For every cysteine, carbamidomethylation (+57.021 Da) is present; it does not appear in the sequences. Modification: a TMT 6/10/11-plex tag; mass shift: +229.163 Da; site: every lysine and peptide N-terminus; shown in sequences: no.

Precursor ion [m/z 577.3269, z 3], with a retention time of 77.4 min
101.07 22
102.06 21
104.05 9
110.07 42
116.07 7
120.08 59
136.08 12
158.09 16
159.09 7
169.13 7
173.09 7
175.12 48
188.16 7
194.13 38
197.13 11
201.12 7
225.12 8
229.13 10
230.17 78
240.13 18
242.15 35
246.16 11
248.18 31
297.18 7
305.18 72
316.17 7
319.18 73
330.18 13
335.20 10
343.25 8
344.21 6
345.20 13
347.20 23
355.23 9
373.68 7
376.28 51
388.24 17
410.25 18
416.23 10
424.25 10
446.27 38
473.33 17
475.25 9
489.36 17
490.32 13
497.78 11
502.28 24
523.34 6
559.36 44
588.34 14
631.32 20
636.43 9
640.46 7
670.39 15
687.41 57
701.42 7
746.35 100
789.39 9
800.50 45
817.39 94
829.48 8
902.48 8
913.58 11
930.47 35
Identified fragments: 175.12 (y1 +R) | 246.16 (y2 +A) | 347.20 (y3 +T) | 446.27 (y4 +V) | 559.36 (y5 +L) | 687.41 (y6 +Q) | 344.21 (y6^2+) | 800.50 (y7 +L) | 913.58 (y8 +I) | 388.24 (b2 +GT) | 502.28 (b3 +N) | 631.32 (b4 +E) | 746.35 (b5 +D) | 817.39 (b6 +A) | 930.47 (b7 +I) | 158.09 (y1-NH3) | 229.13 (y2-NH3) | 330.18 (y3-NH3) | 670.39 (y6-NH3) | 335.20 (y6-H2O^2+) | 789.39 (a6) | 902.48 (a7) | 173.09 (TA internal) | 201.12 (VT internal) | 242.15 (LQ internal) | 355.23 (ILQ internal) | 101.07 (Imm-Q) | 102.06 (Imm-E) | 230.17 (cleaved tag)
Candidate sequences:
* GTNEDAILQLVTAR (very strong)
Mods: only the fixed ones; Elemental formula: C71[13C]4H129N20[15N]O25; Explained intensity: 56%; Bonds covered: 12 of 13; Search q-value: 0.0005; Neutral mass: 1728.959 Da; Peptide ends: one end was not made by the enzyme

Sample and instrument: The origin of the sample is Oreochromis niloticus niloticus. Sample conditions: fraction: 10. Digestion protease: trypsin. Tandem mass spectra were obtained on Q Exactive by means of HCD fragmentation.